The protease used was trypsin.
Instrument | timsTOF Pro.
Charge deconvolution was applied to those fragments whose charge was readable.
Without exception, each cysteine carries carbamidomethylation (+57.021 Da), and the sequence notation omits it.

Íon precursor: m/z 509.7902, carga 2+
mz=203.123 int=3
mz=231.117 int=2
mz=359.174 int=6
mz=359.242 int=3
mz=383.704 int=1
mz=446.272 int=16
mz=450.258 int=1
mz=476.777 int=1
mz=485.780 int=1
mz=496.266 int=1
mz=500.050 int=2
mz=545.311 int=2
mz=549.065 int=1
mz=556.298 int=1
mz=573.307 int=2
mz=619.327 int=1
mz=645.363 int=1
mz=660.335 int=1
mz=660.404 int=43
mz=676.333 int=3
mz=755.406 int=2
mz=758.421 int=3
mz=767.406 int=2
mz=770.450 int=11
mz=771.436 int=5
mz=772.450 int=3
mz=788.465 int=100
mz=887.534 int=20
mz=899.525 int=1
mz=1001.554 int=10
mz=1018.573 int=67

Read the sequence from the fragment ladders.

The precursor at m/z 509.7902 with charge 2+ has a neutral mass of 1017.566 Da.

In the y series, reading runs from the C-terminus and begins at water plus a proton (19.018):
y? 359.242: +340.224 = an unresolved gap
y? 446.272: +87.030 = S
y? 660.404: +214.132 = possibly L/I + T (order not shown)
y? 788.465: +128.061 = Q
y? 887.534: +99.069 = V
Last y ion to whole peptide (MH+): 131.04 = M

b ions read from the N-terminal end; the starting point is a proton (1.007):
b2 231.117: +230.110 = possibly E + T, or M + V (order not shown)
b3 359.174: +128.057 = Q
b? 573.307: +214.133 = possibly L/I + T (order not shown)
b? 660.335: +87.028 = S
The whole peptide (MH+ - H2O) lies 340.23 above the last b ion, matching an unresolved gap

The steps fix MVQ[gap 214.133]S[gap 340.224], where a mass stands for residues that they leave open.

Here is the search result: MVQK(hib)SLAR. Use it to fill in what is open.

K(hib) weighs 214.132, for the gap of 214.133.
LAR weighs 340.222, for the gap of 340.224.
Total: 1017.564 Da calculated, 1017.566 Da from the precursor.

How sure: fairly high
Fragment matches:
a2+: 203.123
b2+: 231.117
b3+: 359.174
y3+: 359.242
y4+: 446.272
a4+: 545.311
b4+: 573.307
b5+: 660.335
y5+: 660.404
b6-H2O+: 755.406
y6-H2O+: 770.450
y6-NH3+: 771.436
y6+: 788.465
y7+: 887.534
p+: 1018.573